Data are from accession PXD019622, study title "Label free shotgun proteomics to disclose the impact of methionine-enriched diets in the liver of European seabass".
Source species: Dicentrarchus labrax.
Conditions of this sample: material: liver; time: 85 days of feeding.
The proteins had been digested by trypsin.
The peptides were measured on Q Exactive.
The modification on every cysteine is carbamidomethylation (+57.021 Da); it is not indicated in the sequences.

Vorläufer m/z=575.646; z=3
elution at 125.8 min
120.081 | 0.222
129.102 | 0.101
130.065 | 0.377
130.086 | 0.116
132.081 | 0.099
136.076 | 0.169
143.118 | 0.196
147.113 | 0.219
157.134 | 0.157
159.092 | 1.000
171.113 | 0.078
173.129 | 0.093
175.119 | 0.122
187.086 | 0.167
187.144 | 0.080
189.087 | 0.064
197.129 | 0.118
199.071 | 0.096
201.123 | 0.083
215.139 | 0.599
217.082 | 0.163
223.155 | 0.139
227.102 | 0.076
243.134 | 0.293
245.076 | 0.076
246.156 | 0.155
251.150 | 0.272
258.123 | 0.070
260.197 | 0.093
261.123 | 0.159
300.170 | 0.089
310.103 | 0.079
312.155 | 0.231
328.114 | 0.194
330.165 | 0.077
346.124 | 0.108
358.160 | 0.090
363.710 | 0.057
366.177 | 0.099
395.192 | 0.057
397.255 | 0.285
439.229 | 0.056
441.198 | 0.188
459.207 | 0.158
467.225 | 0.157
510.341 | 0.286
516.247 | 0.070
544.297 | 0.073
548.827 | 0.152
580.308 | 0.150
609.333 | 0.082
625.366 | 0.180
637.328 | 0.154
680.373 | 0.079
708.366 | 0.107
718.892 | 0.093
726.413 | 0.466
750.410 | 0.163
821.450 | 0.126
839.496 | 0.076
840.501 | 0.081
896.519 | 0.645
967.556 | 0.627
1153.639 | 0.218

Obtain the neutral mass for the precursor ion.
1723.916 Da, where the mass equals 3 times (m/z − 1.00728).

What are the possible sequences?
LEDTLWAGLTDLHIK (0.99)

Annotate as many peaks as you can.
129.102 -> y1-H2O | 130.086 -> y1-NH3 | 143.118 -> internal-GL-CO | 147.113 -> y1 | 159.092 -> Imm-W | 171.113 -> internal-GL | 189.087 -> internal-DT-CO | 199.071 -> internal-DT-H2O | 215.139 -> a2 | 217.082 -> internal-DT | 223.155 -> internal-LH-CO | 243.134 -> b2 | 245.076 -> internal-ED | 251.150 -> internal-LH | 258.123 -> internal-WA | 260.197 -> y2 | 300.170 -> internal-LW | 328.114 -> internal-EDT-H2O | 330.165 -> a3 | 346.124 -> internal-EDT | 358.160 -> b3 | 363.710 -> y6 2+ | 366.177 -> internal-DLH | 397.255 -> y3 | 441.198 -> b4-H2O | 459.207 -> b4 | 467.225 -> internal-TDLH | 510.341 -> y4 | 516.247 -> internal-DTLW | 625.366 -> y5 | 726.413 -> y6 | 839.496 -> y7 | 840.501 -> y7 iso1 | 896.519 -> y8 | 967.556 -> y9 | 1153.639 -> y10

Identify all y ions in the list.
y1, y2, y3, y4, y5, y6, y7, y8, y9 and y10.

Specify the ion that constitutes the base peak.
The peak at m/z 159.092 is the ion Imm-W, which here means the immonium ion of tryptophan.

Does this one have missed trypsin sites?
Missed cleavages: none.